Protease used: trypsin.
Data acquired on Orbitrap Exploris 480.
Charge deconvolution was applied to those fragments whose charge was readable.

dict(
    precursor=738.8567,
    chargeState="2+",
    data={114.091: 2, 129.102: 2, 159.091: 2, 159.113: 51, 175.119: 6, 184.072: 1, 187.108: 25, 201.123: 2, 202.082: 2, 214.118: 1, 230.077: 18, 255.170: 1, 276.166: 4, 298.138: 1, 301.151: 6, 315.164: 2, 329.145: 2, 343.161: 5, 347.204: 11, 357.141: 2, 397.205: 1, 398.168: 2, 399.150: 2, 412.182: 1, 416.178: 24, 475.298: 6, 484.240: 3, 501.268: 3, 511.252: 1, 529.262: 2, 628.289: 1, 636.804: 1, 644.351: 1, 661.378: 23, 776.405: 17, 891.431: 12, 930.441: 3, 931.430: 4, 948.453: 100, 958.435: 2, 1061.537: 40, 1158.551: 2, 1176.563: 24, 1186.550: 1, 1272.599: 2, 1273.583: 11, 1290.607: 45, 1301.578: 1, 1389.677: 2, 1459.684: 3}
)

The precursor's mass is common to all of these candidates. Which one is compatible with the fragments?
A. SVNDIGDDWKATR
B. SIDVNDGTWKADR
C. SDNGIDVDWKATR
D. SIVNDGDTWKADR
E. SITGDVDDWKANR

Choice A (SVNDIGDDWKATR). Totals of matched b and y ions: 16 for A, 6 for B, 7 for C, 7 for D and 3 for E.

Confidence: very high
Peak assignments: 159.091 -> imm(W); 159.113 -> a2; 175.119 -> y1; 187.108 -> b2; 202.082 -> ND-CO internal; 214.118 -> VN internal; 230.077 -> ND internal; 276.166 -> y2; 301.151 -> b3; 329.145 -> VND internal; 343.161 -> NDI internal; 347.204 -> y3; 398.168 -> b4-H2O; 399.150 -> b4-NH3; 416.178 -> b4; 475.298 -> y4; 501.268 -> a5; 511.252 -> b5-H2O; 529.262 -> b5; 636.804 -> y11-H2O(2+); 644.351 -> y5-NH3; 661.378 -> y5; 776.405 -> y6; 891.431 -> y7; 930.441 -> y8-H2O; 931.430 -> y8-NH3; 948.453 -> y8; 1061.537 -> y9; 1158.551 -> y10-H2O; 1176.563 -> y10; 1272.599 -> y11-H2O; 1273.583 -> y11-NH3; 1290.607 -> y11; 1389.677 -> y12